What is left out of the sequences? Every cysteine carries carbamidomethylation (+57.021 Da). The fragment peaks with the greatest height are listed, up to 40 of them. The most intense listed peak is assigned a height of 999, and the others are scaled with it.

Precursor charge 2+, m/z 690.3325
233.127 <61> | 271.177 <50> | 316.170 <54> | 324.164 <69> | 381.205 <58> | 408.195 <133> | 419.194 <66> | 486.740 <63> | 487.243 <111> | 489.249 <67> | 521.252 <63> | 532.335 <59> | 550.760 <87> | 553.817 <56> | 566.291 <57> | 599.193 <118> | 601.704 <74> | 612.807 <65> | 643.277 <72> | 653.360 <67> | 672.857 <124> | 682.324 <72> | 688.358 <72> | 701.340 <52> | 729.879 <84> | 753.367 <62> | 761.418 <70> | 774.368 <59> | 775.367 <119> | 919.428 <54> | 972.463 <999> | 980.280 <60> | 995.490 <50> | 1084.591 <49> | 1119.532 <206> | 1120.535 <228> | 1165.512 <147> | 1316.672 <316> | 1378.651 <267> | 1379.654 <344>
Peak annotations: {"y7": 774.37, "y9 +PT": 972.46, "y9^2": 486.74, "y10 +F": 1119.53, "b3 +M[Oxidation]LF": 408.20, "b4-18": 487.24, "a2": 233.13, "parent": 1379.65, "y10 13C": 1120.54}
Interpretation: M[Oxidation]LFPTSAQESPR, probability 90%
Calculated mass: 1378.6551 Da; Cleavages seen: 3 of 11; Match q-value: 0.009; Species: Mus musculus; Stretches of unproven order: M1-L2, P4-T5, S6-R12

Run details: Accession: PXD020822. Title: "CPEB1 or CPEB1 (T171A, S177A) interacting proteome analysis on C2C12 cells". Organism: Mus musculus. The study asks whether the RNA-binding protein CPEB1 interacts with the translation machinery and whether this depends on its phosphorylation. C2C12 myoblasts were transfected with mVenus-tagged wild-type CPEB1 or a phospho-dead mutant (T171A, S177A). Lysates were immunoprecipitated with an mVenus antibody or control IgG, and the precipitates were analysed by mass spectrometry to identify interacting proteins. Recorded for this sample: strain: C2C12; material: myoblast cells; treatment: mVenus antibody immunoprecipitation; time: 48 hours after transfection; medium: DMEM with 10% fetal bovine serum. Enzymatic digestion was performed using trypsin. Spectrometer: timsTOF Pro.